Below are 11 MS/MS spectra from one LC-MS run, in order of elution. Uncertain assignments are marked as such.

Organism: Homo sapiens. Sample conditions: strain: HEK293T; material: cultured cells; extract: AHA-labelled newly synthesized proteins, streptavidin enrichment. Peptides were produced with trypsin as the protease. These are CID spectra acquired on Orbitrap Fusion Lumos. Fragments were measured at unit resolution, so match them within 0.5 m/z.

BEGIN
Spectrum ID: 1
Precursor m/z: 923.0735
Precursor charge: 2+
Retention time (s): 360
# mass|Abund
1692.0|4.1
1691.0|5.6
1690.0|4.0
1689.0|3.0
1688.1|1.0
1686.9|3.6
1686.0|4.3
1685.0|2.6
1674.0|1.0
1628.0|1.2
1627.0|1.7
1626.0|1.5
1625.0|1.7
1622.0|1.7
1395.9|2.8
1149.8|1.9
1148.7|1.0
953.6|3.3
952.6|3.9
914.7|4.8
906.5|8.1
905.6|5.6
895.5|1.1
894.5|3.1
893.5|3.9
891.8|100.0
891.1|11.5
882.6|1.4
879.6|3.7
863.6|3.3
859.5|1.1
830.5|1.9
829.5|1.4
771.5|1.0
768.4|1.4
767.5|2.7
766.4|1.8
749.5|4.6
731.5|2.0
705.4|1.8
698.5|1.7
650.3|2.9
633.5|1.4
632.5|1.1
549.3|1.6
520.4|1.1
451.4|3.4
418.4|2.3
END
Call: [+304.2071]-SQK[+304.2071]PVM[+15.9949]VK[+304.2071]
Assignment confidence: 90%
Not ruled out: nothing close
Monoisotopic mass: 1844.1375 Da | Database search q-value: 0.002 | Protein: Large ribosomal subunit protein eL28 (RPL28, P46779)
Labelled peaks:
451.4 → y(1)
893.5 → y(5)
952.6 → b(3)
1148.7 → b(5)

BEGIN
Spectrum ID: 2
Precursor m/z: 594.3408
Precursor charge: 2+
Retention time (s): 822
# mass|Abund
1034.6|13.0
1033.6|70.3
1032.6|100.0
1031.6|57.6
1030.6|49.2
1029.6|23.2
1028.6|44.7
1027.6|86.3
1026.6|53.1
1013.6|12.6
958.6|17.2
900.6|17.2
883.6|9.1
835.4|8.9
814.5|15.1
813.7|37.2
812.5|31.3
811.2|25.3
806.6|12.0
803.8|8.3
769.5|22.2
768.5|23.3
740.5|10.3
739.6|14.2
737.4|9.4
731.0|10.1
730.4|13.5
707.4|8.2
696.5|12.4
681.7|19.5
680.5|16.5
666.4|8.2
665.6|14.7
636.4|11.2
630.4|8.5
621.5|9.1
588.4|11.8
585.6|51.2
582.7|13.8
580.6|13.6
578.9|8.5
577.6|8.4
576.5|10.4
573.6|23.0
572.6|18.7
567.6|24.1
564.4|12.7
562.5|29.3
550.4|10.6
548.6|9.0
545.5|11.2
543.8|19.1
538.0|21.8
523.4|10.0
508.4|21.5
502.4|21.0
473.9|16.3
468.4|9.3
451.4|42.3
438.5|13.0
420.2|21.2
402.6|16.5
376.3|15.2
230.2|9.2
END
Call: [+304.2071]-DFYLLGR
Assignment confidence: 90%
Not ruled out: nothing close
Monoisotopic mass: 1186.6671 Da | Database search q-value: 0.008 | Protein: Gamma-tubulin complex component 4 (TUBGCP4, Q9UGJ1)
Labelled peaks:
420.2 → b(1)
585.6 → precursor-H2O++
621.5 → y(5)
730.4 → b(3)
768.5 → y(6)
1013.6 → b(6)

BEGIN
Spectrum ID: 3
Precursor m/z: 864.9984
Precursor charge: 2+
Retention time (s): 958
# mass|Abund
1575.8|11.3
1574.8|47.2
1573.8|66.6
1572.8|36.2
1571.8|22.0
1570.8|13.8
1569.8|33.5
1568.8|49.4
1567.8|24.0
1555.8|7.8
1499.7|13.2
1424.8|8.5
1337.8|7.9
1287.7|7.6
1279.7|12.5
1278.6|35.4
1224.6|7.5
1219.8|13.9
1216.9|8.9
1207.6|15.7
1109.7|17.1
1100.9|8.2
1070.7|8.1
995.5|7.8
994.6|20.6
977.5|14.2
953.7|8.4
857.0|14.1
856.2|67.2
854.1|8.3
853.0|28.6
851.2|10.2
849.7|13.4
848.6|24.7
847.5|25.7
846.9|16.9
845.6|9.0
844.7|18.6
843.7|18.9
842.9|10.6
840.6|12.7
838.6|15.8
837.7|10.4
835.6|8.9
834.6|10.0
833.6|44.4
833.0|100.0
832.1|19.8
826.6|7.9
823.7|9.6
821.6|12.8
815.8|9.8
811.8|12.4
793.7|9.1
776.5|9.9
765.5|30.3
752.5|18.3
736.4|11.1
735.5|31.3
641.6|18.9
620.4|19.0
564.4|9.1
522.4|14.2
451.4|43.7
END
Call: [+304.2071]-HYGFNEILK[+304.2071]
Assignment confidence: 55%
Not ruled out: nothing close
Labelled peaks:
451.4 → y(1)
564.4 → y(2)
856.2 → precursor-H2O++
1278.6 → b(8)
1279.7 → b(8) M+1
1287.7 → y(8)

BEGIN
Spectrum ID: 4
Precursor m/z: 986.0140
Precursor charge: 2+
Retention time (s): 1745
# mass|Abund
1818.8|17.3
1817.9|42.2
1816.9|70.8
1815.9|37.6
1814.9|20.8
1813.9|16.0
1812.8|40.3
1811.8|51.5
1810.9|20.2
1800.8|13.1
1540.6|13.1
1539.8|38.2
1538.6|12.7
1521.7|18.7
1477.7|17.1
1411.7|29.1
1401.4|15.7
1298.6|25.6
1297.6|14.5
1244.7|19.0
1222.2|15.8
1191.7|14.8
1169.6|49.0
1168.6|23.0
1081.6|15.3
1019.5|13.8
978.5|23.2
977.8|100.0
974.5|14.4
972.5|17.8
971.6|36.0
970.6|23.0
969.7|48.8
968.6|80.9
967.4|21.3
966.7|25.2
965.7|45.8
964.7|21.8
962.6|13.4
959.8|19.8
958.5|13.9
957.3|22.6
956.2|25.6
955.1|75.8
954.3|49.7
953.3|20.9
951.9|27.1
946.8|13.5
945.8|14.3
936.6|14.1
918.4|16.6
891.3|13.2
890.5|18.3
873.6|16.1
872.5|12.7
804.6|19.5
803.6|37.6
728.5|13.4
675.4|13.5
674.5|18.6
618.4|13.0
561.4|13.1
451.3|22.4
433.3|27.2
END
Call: [+304.2071]-QQLESVSNGWTVYR
Assignment confidence: 90%
Not ruled out: nothing close
Monoisotopic mass: 1970.0182 Da | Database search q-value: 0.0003 | Protein: Integrator complex subunit 7 (INTS7, Q9NVH2)
Labelled peaks:
433.3 → b(1)
561.4 → b(2)
674.5 → b(3)
803.6 → b(4)
804.6 → b(4) M+1
872.5 → b(5)-H2O
873.6 → b(5)-NH3
890.5 → b(5)
971.6 → b(6)-H2O
1081.6 → y(9)
1168.6 → y(10)
1297.6 → y(11)
1521.7 → y(13)-NH3
1538.6 → y(13)

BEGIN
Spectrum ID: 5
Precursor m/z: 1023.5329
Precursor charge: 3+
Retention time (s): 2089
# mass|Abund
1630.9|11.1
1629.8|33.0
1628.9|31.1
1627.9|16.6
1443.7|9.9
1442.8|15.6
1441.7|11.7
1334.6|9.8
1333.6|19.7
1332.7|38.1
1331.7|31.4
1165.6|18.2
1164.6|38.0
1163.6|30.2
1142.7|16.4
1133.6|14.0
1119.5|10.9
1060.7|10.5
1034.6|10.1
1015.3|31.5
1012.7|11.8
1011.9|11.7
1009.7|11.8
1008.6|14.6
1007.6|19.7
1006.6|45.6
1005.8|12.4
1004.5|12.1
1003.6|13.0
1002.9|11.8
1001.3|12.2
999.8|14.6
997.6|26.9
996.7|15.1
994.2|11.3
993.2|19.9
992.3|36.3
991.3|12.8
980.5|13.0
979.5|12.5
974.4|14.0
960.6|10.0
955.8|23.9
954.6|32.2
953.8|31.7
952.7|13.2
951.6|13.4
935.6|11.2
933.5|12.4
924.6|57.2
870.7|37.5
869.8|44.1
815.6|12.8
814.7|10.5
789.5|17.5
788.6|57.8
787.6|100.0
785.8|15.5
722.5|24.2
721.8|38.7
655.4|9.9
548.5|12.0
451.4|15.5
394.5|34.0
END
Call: [+304.2071]-AEEPMATEPAPAGAPGDLGSQPPAAK[+304.2071]
Assignment confidence: 90%
Not ruled out: nothing close
Monoisotopic mass: 3067.5781 Da | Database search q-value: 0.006 | Protein: Clustered mitochondria protein homolog (CLUH, O75153)
Labelled peaks:
394.5 → y(5)++
451.4 → y(1)
721.8 → y(12)++
785.8 → y(14)++
787.6 → y(5)
788.6 → y(5) M+1
814.7 → b(14)++
869.8 → y(16)++
933.5 → b(6)
953.8 → y(18)++
996.7 → b(18)-H2O++
1002.9 → y(7)
1005.8 → b(18)++
1034.6 → b(7)
1163.6 → b(8)
1331.7 → b(10)
1441.7 → y(12)
1627.9 → b(14)

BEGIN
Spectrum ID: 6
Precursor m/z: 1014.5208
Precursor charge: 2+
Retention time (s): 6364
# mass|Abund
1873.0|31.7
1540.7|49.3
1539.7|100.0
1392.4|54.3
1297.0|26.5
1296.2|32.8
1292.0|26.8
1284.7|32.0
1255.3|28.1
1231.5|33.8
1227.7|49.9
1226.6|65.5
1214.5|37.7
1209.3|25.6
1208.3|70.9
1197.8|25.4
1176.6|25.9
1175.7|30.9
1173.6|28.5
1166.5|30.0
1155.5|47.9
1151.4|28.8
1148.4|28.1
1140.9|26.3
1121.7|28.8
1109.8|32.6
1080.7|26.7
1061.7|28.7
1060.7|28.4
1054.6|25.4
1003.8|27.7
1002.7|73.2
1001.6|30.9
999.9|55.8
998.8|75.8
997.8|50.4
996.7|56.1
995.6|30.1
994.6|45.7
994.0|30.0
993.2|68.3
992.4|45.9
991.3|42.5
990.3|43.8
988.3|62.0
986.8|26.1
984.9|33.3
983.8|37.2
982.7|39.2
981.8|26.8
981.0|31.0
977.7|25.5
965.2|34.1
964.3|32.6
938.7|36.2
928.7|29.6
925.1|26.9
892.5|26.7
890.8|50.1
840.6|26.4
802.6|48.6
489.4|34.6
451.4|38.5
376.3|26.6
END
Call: [+304.2071]-ALPTDWLIYDEMTR
Assignment confidence: 90%
Not ruled out: nothing close
Monoisotopic mass: 2027.0359 Da | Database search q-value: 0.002 | Protein: 3'-5' RNA helicase YTHDC2 (YTHDC2, Q9H6S0)
Labelled peaks:
376.3 → b(1)
489.4 → b(2)
802.6 → b(5)
1214.5 → b(8)
1226.6 → y(9)
1227.7 → y(9) M+1
1539.7 → y(12)
1540.7 → y(12) M+1

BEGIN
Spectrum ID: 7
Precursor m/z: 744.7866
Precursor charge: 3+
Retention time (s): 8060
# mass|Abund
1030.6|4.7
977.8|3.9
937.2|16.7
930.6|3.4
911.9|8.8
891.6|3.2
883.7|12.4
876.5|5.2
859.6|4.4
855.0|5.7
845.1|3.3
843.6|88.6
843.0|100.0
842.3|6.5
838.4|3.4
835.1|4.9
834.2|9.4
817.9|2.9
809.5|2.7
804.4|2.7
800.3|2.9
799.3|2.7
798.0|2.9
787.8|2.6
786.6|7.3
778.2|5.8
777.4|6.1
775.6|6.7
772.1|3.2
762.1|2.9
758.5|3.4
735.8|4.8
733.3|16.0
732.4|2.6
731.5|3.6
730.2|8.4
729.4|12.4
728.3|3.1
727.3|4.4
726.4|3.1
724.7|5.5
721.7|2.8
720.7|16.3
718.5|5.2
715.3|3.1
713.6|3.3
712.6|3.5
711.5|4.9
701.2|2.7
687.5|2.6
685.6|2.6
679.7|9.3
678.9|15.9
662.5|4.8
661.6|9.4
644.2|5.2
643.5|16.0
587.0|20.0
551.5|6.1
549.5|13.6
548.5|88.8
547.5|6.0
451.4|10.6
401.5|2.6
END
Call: [+304.2071]-EVNLVELALATNIPK[+304.2071]
Assignment confidence: 90%
Not ruled out: nothing close
Monoisotopic mass: 2231.3386 Da | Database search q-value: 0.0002 | Protein: TAF6-like RNA polymerase II p300/CBP-associated factor-associated factor 65 kDa subunit 6L (TAF6L, Q9Y6J9)
Labelled peaks:
451.4 → y(1)
548.5 → y(2)
549.5 → y(2) M+1
587.0 → b(8)++
643.5 → b(9)++ or y(3)-H2O
661.6 → y(3)
662.5 → y(3) M+1
687.5 → y(10)++
720.7 → b(11)-H2O++
729.4 → b(11)++
775.6 → y(4)
834.2 → b(13)-H2O++
843.0 → b(13)++
876.5 → y(5)

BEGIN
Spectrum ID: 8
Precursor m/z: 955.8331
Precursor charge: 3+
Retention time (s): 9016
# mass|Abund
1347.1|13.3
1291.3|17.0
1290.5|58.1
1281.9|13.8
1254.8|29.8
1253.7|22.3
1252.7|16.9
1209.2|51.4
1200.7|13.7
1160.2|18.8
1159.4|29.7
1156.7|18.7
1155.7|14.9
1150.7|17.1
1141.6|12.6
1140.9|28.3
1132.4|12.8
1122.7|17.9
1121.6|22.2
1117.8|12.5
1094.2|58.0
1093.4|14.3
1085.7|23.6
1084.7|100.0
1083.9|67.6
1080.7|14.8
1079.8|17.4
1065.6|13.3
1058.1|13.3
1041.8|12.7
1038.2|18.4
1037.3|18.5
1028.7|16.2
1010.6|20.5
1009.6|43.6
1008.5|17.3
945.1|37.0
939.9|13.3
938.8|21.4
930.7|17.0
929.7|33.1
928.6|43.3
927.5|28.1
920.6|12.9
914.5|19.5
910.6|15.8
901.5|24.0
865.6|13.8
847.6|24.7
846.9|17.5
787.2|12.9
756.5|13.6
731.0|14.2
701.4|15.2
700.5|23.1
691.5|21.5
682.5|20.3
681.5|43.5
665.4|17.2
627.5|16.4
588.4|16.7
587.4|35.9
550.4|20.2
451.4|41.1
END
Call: [+304.2071]-TSGDTLELMEESLDINLLNNAIR
Assignment confidence: 90%
Not ruled out: nothing close
Monoisotopic mass: 2864.4762 Da | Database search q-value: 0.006 | Protein: Nuclear pore complex protein Nup160 (NUP160, Q12769)
Labelled peaks:
550.4 → b(3)
587.4 → y(5)
588.4 → y(5) M+1
665.4 → b(4)
700.5 → y(6)
910.6 → y(8)-NH3
927.5 → y(8)
1008.5 → b(7)
1083.9 → b(17)++
1121.6 → b(8)
1122.7 → b(8) M+1
1155.7 → y(10)
1252.7 → b(9)

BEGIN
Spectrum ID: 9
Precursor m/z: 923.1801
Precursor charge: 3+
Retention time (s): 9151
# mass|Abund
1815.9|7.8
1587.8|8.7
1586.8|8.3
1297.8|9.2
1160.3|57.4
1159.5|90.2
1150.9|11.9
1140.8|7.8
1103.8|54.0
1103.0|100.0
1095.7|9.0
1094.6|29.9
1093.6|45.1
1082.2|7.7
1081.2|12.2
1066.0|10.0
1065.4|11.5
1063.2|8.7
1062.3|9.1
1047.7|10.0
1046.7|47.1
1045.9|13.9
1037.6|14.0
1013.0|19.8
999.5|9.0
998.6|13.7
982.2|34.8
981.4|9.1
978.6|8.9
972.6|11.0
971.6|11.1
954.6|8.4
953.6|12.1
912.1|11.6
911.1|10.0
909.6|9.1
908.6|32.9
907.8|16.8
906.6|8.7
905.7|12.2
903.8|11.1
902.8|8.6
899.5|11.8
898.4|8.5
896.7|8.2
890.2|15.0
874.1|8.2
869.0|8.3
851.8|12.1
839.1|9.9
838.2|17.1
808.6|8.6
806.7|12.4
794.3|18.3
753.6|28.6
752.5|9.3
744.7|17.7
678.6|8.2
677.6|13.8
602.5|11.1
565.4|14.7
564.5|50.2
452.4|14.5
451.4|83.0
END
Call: [+304.2071]-ALLSSSDDPPAEVDIFELLK[+304.2071]
Assignment confidence: 90%
Not ruled out: nothing close
Monoisotopic mass: 2766.5188 Da | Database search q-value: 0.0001 | Protein: TBC1 domain family member 9B (TBC1D9B, Q66K14)
Labelled peaks:
451.4 → y(1)
452.4 → y(1) M+1
564.5 → y(2)
565.4 → y(2) M+1
602.5 → b(3)
677.6 → y(3)
744.7 → b(12)++
794.3 → b(13)++
806.7 → y(4)
838.2 → y(12)++
851.8 → b(14)++
978.6 → b(7)
981.4 → b(16)++
1093.6 → b(8)
1094.6 → b(8) M+1
1103.0 → b(18)++
1159.5 → b(19)++
1586.8 → b(13)
1587.8 → b(13) M+1

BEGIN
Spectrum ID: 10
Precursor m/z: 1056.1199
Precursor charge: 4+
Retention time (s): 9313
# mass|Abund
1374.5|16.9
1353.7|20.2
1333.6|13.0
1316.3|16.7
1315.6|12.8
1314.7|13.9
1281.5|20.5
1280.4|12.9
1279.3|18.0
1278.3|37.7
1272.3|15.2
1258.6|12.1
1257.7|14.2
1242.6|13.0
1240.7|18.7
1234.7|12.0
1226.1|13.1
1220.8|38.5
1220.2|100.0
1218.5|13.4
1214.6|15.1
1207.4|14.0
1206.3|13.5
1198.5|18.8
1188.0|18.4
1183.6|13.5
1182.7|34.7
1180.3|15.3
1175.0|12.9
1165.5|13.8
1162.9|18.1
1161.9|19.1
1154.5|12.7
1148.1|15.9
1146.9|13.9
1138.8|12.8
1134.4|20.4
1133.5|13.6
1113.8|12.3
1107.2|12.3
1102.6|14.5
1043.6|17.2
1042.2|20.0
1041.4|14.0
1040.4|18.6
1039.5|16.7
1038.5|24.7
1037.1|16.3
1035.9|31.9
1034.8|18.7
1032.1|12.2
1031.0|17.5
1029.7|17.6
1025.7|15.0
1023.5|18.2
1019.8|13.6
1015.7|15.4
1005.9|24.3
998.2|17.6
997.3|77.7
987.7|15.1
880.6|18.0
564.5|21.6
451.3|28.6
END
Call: [+304.2071]-GFIIQPDSSIVVK[+304.2071]PISGESAIELADIQQILK[+304.2071]
Assignment confidence: 60%
Not ruled out: nothing close
Labelled peaks:
451.3 → y(1)
564.5 → y(2)
997.3 → b(13)++
1029.7 → y(6)-NH3
1102.6 → b(15)++
1161.9 → y(7)
1374.5 → b(21)++

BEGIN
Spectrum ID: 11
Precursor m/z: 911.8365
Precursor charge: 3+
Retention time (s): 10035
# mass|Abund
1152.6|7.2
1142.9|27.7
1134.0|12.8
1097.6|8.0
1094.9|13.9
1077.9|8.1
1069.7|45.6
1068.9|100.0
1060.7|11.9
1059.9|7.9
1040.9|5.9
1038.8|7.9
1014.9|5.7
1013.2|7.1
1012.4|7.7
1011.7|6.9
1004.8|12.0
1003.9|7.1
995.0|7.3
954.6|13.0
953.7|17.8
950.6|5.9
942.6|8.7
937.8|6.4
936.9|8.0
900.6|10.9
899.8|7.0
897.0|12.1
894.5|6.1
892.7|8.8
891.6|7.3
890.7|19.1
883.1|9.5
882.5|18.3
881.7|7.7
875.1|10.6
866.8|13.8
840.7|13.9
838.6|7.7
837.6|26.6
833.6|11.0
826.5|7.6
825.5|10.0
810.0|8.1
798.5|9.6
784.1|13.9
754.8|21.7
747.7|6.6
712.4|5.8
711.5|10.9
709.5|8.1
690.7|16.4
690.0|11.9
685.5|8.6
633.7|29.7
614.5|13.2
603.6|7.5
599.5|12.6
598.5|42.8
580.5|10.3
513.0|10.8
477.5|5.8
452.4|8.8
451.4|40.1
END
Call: [+304.2071]-TFEEAAAQLLESSVQNLFK[+304.2071]
Assignment confidence: 90%
Not ruled out: nothing close
Monoisotopic mass: 2732.4882 Da | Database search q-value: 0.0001 | Protein: General transcription factor 3C polypeptide 4 (GTF3C4, Q9UKN8)
Labelled peaks:
451.4 → y(1)
452.4 → y(1) M+1
580.5 → y(2)-H2O
598.5 → y(2)
599.5 → y(2) M+1
633.7 → b(9)++
690.0 → b(10)++
711.5 → y(3)
712.4 → y(3) M+1
825.5 → y(4)
953.7 → y(5)
954.6 → y(5) M+1
1068.9 → b(17)++
1152.6 → b(8)